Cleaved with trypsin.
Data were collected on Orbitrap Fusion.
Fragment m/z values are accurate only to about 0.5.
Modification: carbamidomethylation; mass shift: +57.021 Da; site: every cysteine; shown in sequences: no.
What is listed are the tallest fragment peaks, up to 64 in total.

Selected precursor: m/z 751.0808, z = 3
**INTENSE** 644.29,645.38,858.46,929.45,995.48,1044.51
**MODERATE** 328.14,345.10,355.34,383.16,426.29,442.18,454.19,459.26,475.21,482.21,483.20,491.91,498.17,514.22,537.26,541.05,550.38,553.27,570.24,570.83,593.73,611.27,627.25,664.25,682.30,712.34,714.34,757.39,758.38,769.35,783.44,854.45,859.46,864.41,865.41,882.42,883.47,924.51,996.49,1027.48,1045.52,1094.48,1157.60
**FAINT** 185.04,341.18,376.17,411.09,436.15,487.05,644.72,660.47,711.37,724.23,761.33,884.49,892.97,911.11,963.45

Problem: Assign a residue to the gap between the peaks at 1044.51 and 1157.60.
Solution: Subtraction gives 113.09, which matches the residue mass of leucine or isoleucine (L/I) (113.08).

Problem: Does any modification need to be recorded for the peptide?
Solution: No modifications to list.

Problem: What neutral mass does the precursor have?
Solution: It is 2250.221 Da, since (m/z − 1.00728) × 3 gives that value.

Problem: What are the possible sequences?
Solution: APDAVVESLLVLDATLGQNGLR
Confidence in the match: 0.99

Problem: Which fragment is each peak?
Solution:
328.14: y3-NH3
345.10: y3
436.15: b5-H2O
442.18: y4-NH3
454.19: b5
459.26: y4
553.27: b6
570.24: y5-NH3 or y11-H2O++
627.25: y6-NH3
644.29: y6
664.25: b7-H2O
682.30: b7
757.39: y7
769.35: b8
854.45: a9
858.46: y8
859.46: y8 isotope
864.41: b9-H2O
865.41: b9-H2O isotope
882.42: b9
929.45: y9
995.48: b10
996.49: b10 isotope
1027.48: y10-NH3
1044.51: y10
1045.52: y10 isotope
1094.48: b11
1157.60: y11

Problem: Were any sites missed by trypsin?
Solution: None.